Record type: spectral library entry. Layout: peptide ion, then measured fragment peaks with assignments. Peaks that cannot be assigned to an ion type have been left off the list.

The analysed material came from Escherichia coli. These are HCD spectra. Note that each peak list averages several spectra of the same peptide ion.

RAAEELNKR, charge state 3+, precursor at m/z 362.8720
84.0450 30 imm(E-H2O)
84.0814 8 imm(K-NH3)
86.0971 100 imm(L/I)
87.0559 9 imm(N)
102.0554 67 imm(E)
112.0872 8 imm(R-NH3)
157.1082 5 y1-H2O
175.1190 45 y1
209.1321 7 y3^2
228.1458 10 b2
265.6741 16 y4^2
271.1877 13 a3
299.1828 46 b3
303.2141 23 y2
321.1899 13 y5-H2O^2
400.2306 32 y3-NH3
411.1992 5 b4-NH3
417.2570 75 y3
428.2257 75 b4
513.3148 5 y4-NH3
529.2730 17 a5
530.3420 25 y4
539.2568 6 b5-H2O
557.2679 70 b5
659.3819 7 y5
670.3507 6 b6
Certainty: confident, 99%